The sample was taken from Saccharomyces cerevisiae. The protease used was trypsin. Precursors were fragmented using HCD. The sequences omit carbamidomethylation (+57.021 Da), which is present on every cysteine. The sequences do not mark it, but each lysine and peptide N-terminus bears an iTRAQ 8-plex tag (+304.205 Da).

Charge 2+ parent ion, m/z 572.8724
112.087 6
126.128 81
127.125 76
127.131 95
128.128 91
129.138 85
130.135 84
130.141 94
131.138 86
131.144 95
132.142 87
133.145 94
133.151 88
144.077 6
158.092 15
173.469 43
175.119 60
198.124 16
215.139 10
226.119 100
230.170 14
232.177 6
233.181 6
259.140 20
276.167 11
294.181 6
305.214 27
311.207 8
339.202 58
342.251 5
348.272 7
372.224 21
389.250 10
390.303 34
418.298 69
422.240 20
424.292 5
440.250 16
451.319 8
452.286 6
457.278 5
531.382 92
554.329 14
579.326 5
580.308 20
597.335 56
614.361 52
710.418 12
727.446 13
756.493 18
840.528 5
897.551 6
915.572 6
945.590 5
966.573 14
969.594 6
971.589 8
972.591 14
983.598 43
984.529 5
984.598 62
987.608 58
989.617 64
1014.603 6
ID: ILPQLTR
Estimated confidence: near certain, 99%
Alternatives: none
PTMs: only the fixed ones
Elemental formula: C45[13C]7H93N14[15N]O13
Calculated mass: 1143.7282 Da
Share of listed intensity explained: 26%
Bonds covered: 5 of 6
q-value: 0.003
From protein: 3-keto-steroid reductase ERG27 (ERG27, Q12452)
Organism: Saccharomyces cerevisiae
Observed mass: 1143.730 Da
Peaks accounted for: 175.119 -> y1, 276.167 -> y2, 389.250 -> y3, 614.361 -> y5, 727.446 -> y6, 418.298 -> b1, 531.382 -> b2, 756.493 -> b4, 158.092 -> y1-NH3, 259.140 -> y2-NH3, 372.224 -> y3-NH3, 597.335 -> y5-NH3, 710.418 -> y6-NH3, 390.303 -> a1, 339.202 -> int. LPQ, 440.250 -> int. PQLT, 452.286 -> int. LPQL, 112.087 -> R-NH3 immonium, 305.214 -> whole tag